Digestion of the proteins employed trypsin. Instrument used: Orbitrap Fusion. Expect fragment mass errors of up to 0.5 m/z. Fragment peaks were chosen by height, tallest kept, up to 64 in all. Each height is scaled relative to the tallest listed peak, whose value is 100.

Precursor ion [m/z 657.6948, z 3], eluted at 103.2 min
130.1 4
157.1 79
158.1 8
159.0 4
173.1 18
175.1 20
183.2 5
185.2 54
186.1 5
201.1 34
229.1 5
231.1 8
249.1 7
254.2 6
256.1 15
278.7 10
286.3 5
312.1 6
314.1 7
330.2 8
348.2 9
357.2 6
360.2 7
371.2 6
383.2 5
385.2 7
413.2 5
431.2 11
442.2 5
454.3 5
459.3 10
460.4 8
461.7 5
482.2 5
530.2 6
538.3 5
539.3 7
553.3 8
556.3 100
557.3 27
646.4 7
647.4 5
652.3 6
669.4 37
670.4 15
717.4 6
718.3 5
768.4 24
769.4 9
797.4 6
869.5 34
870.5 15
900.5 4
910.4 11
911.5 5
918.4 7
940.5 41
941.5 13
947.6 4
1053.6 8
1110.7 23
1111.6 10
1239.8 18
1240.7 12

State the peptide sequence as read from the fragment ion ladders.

The precursor ion at m/z 657.6948 carries charge 3+, so its neutral mass is 1970.063 Da.

The y ions, taken from the C-terminus, build up from water plus a proton (19.018):
y1 175.1: +156.1 = R
y2 312.1: +137.0 = H
y3 459.3: +147.2 = F
y4 556.3: +97.0 = P
y5 669.4: +113.1 = L/I
y6 768.4: +99.0 = V
y7 869.5: +101.1 = T
y8 940.5: +71.0 = A
y9 1053.6: +113.1 = L/I
y10 1110.7: +57.1 = G
y11 1239.8: +129.1 = E
MH+ exceeds the last y ion by 731.3, corresponding to an unread stretch

The b ions, taken from the N-terminus, build up from a proton (1.007):
b2 185.2: +184.2 = a gap that could be A + L/I, or P + S
b3 256.1: +70.9 = A
b4 385.2: +129.1 = E
b(n) 918.4: +533.2 = an unread stretch

From b 385.2, y 1239.8 and the neutral mass: 347.1 = an unread stretch

These singly charged ions give only part of the sequence: {184.2}AE{347.1}EGLATVLPFHR. L is written for L/I.

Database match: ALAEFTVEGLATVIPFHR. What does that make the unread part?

- AL: calculated 184.121, observed 184.2
- FTV: calculated 347.185, observed 347.1
Total: 1970.063 Da calculated, 1970.063 Da from the precursor.

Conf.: 99%
Matched peaks: a2 or y1-H2O (157.1), y1 (175.1), b2 (185.2), b3 (256.1), y4++ (278.7), y2 (312.1), a4 (357.2), b4 (385.2), y3-NH3 (442.2), y3 (459.3), y4-H2O (538.3), y4-NH3 (539.3), y4 (556.3), y4 isotope (557.3), y5 (669.4), y5 isotope (670.4), y6 (768.4), y6 isotope (769.4), y7 (869.5), y7 isotope (870.5), b9-H2O (900.5), b9 (918.4), y8 (940.5), y8 isotope (941.5), y9 (1053.6), y10 (1110.7), y10 isotope (1111.6), y11 (1239.8), y11 isotope (1240.7)